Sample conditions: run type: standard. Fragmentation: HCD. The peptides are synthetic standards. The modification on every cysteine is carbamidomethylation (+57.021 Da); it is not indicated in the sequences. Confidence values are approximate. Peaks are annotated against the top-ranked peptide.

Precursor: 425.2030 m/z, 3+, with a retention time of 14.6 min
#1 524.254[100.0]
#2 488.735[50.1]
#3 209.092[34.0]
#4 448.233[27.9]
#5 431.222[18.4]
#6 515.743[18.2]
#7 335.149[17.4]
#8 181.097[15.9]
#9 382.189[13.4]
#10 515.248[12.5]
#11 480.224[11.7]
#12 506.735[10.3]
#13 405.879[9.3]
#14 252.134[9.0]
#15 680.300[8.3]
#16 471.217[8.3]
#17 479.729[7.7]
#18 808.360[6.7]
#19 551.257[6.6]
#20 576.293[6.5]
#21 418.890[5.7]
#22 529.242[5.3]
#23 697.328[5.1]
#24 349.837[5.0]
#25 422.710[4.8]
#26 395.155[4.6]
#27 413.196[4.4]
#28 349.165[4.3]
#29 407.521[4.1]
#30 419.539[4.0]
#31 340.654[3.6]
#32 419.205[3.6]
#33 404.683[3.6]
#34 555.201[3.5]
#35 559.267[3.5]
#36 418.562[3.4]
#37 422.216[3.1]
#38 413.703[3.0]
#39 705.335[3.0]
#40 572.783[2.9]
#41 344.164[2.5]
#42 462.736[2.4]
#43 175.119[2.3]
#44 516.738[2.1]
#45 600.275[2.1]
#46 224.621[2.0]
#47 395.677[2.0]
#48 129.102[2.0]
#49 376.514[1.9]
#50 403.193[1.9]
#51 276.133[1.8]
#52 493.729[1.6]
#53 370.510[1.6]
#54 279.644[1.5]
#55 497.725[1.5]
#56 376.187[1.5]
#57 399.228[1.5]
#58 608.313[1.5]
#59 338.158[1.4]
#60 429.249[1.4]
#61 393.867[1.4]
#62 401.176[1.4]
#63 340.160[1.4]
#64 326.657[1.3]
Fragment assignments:
  175.119 y1
  335.149 y2
  448.233 y3
  224.621 y3++
  576.293 y4
  705.335 y5
  431.222 y6++
  488.735 y7++
  524.254 y8++
  349.837 y8+++
  572.783 y9++
  382.189 y9+++
  559.267 y4-NH3
  344.164 y5-H2O++
  422.216 y6-H2O++
  422.710 y6-NH3++
  479.729 y7-H2O++
  480.224 y7-NH3++
  515.248 y8-H2O++
  515.743 y8-NH3++
  209.092 b2-H2O
  395.155 b4-H2O
  551.257 b5-H2O
  276.133 b5-H2O++
  680.300 b6-H2O
  340.654 b6-H2O++
  808.360 b7-H2O
  404.683 b7-H2O++
  401.176 int DRE
  697.328 int PADREQ
Peptide candidates: {"EPADREQLCR": "99%"}
Chemical formula: C50H84N18O19S; Intensity explained: 76%; Bond coverage: 9 of 9; Order not fixed by the main ion series: none